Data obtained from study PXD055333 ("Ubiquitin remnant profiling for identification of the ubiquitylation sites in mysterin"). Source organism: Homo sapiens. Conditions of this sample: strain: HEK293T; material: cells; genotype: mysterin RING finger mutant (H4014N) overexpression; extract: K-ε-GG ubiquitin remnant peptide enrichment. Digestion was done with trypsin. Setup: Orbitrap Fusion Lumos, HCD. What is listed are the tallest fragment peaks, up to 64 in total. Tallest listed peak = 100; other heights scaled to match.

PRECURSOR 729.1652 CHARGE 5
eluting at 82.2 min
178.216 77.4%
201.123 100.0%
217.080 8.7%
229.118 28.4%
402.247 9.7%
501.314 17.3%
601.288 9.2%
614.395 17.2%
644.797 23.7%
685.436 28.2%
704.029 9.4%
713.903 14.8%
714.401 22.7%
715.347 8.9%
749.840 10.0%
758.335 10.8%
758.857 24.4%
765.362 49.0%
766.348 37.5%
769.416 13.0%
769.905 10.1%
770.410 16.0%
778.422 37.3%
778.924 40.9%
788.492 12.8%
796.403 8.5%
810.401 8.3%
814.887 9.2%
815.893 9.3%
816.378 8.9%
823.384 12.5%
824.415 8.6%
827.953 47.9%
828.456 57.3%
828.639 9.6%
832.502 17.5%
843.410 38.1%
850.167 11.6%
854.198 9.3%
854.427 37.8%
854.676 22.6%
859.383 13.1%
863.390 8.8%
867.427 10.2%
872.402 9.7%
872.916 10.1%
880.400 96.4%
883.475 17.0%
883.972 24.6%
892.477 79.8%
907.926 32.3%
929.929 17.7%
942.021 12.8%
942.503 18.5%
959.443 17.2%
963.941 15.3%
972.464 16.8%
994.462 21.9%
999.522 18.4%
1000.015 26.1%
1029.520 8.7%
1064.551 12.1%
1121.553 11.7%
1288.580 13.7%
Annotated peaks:
  402.25 y3
  501.31 y4
  614.40 y5
  685.44 y6
  832.50 y7
  713.90 y11^2+
  778.42 y12^2+
  827.95 y13^2+
  892.48 y14^2+
  942.02 y15^2+
  999.52 y16^2+
  229.12 b2
  1288.58 b12
  644.80 b12^2+
  758.86 b14^2+
  880.40 b16^2+
  929.93 b17^2+
  994.46 b18^2+
  769.42 y12-18^2+
  769.91 y12-17^2+
  883.48 y14-18^2+
  883.97 y14-17^2+
  749.84 b14-18^2+
  201.12 a2
  714.40 y11^2+ iso1
  770.41 y12-17^2+ iso1
  778.92 y12^2+ iso1
  828.46 y13^2+ iso1
  1000.02 y16^2+ iso1
Hits:
- DLSQDIHGHLGDIDQDVEVEK[+114.0429]TNHFAIVNLR, 90%
Modifications: a diglycine remnant of ubiquitin on K21; Matched intensity: 59%; Cleavages seen: 14 of 30; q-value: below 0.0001; Organism: Homo sapiens; Precursor neutral mass: 3640.790 Da